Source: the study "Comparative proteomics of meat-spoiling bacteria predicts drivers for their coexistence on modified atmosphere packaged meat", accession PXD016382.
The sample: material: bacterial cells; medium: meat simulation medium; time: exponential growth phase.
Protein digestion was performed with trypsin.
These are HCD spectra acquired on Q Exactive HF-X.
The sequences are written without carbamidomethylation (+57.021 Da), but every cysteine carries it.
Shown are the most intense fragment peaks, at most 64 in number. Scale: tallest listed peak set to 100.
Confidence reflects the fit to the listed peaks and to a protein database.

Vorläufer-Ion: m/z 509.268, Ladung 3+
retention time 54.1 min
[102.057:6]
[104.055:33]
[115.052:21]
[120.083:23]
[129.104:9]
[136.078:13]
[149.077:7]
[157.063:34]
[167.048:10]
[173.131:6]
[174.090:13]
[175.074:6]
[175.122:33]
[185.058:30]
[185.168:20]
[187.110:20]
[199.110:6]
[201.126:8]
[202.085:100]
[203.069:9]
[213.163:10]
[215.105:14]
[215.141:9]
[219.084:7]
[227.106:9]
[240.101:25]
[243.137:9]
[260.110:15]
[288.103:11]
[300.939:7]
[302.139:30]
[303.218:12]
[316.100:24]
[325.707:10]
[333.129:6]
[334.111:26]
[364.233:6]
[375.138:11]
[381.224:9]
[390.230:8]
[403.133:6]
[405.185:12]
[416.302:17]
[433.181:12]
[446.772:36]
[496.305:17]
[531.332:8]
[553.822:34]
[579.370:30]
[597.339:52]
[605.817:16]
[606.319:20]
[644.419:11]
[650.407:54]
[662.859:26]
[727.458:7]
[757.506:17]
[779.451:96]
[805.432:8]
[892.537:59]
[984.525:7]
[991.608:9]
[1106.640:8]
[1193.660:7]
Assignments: 202.085 [b2], 779.451 [y6], 892.537 [y7], 650.407 [y5], 597.339 [y10^2+], 446.772 [y7^2+], 553.822 [y9^2+], 104.055 [imm M], 175.122 [y1], 185.058 [b2-17], 579.370 [y4], 302.139 [SDV internal], 662.859 [y11^2+], 334.111 [MSD internal], 316.100 [b3-17], 187.110 [DV-28 internal], 185.168 [VI-28 internal], 496.305 [y8^2+], 416.302 [y3], 215.105 [DV internal], 136.078 [imm Y], 174.090 [a2], 303.218 [y2], 433.181 [MSDV internal], 325.707 [y5^2+], 213.163 [VI internal], 243.137 [IE internal], 991.608 [y8], 215.141 [IE-28 internal], 203.069 [SD internal], 381.224 [y6-18^2+], 1106.640 [y9], 390.230 [y6^2+], 219.084 [MS internal], 1193.660 [y10], 102.057 [imm E], 175.074 [SD-28 internal], 333.129 [b3], 403.133 [b4-17]
ID: SNMSDVIEAYIKR
Chance of being right: 0.99
Modified residues: none; Bonds covered: 11 of 12; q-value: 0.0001; Measured neutral mass: 1524.782 Da; Order taken from the database: S1-N2